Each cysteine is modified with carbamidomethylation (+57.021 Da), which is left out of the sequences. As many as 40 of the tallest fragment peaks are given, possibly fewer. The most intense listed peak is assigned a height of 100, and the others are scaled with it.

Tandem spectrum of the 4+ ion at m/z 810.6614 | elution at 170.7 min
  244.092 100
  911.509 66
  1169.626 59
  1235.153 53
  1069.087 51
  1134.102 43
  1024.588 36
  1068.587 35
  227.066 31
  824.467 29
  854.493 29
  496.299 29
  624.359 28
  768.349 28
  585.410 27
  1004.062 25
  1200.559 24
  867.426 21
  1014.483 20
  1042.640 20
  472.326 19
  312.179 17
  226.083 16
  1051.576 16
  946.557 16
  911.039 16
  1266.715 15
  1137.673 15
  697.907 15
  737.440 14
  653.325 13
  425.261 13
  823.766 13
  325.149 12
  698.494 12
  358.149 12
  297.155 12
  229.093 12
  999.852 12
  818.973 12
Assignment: DQWGNGLMAMEDALALEKEILSSLQALHR
Estimated probability: 99%
Competing matches: none
Modifications: none
Calculated mass: 3238.6115 Da
Explained intensity: 77%
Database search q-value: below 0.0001
Protein match: Ferritin (NEMVEDRAFT_v1g123261, A7SM22)
Species: Nematostella vectensis
Neutral mass: 3238.616 Da
Explained peaks: {"226.083": "b2-H2O", "227.066": "b2-NH3", "229.093": "internal GNG", "244.092": "b2", "312.179": "y2", "358.149": "internal WGN", "425.261": "y3", "496.299": "y4", "624.359": "y5", "697.907": "y12++", "737.440": "y6", "818.973": "y14++", "823.766": "y22+++", "824.467": "y7", "854.493": "y15++", "911.039": "y16++", "911.509": "y8", "946.557": "y17++", "1004.062": "y18++", "1024.588": "y9", "1068.587": "y19++", "1069.087": "y19++ iso1", "1134.102": "y20++", "1137.673": "y10", "1169.626": "y21++", "1235.153": "y22++", "1266.715": "y11"}
Another precursor seems to contribute: AGVPMEVMGLMLGEFVDDYTVR (3+), giving y5 653.325, y6 768.349, y7 867.426, y8 1014.483, y10 1200.559

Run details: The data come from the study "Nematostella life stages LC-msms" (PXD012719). Sample source (organism): Nematostella vectensis. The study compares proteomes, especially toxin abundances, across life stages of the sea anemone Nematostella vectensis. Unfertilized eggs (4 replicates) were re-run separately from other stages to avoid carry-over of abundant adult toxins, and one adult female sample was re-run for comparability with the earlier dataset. Enzymatic digestion was performed using trypsin. The spectra come from Q Exactive, and fragmentation was by HCD.